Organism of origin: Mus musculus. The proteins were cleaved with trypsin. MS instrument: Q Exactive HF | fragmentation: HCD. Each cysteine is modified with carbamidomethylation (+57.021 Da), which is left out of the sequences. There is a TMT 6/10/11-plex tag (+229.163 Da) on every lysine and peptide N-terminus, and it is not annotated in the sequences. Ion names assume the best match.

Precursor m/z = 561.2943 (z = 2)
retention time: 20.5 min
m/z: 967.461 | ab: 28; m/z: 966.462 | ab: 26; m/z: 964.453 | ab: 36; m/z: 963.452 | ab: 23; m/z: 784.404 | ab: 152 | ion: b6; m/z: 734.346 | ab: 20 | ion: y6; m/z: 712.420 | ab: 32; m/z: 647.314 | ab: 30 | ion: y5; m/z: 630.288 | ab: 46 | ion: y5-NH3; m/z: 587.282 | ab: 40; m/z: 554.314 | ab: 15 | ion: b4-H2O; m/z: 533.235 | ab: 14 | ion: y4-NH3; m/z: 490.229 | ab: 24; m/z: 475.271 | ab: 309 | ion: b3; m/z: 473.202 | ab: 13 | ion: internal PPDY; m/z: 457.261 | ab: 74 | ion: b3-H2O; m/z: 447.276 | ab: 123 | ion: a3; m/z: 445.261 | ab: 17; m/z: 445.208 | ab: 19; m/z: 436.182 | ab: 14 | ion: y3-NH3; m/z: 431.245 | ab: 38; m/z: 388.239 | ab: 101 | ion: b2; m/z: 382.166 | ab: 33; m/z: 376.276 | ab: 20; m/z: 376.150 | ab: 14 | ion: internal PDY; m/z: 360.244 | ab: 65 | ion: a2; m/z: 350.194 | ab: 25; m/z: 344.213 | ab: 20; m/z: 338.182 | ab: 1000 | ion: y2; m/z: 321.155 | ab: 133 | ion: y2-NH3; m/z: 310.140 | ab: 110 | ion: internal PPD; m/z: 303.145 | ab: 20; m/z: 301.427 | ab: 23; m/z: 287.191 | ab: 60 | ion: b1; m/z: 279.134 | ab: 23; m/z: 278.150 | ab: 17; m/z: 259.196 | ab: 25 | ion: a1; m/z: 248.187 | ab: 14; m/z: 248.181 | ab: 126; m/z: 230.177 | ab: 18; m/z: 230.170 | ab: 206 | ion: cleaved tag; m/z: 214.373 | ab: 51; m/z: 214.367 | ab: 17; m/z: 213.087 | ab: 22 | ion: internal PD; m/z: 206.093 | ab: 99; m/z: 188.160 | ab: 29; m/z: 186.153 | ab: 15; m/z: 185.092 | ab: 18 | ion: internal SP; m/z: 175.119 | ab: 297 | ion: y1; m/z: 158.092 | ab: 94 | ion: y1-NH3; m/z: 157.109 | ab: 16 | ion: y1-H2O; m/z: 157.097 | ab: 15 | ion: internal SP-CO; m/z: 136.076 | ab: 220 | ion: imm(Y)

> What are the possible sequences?
GTSPPDYR
Probability correct: 0.99
Other contenders: none found

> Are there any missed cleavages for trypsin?
It has none.

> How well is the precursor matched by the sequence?
We calculate m/z 561.2931, so the error is +2.2 ppm.

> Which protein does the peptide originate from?
TBC1 domain family member 9B (Tbc1d9b, Q5SVR0), residues 995 to 1002.

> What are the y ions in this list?
y1, y2, y5 and y6.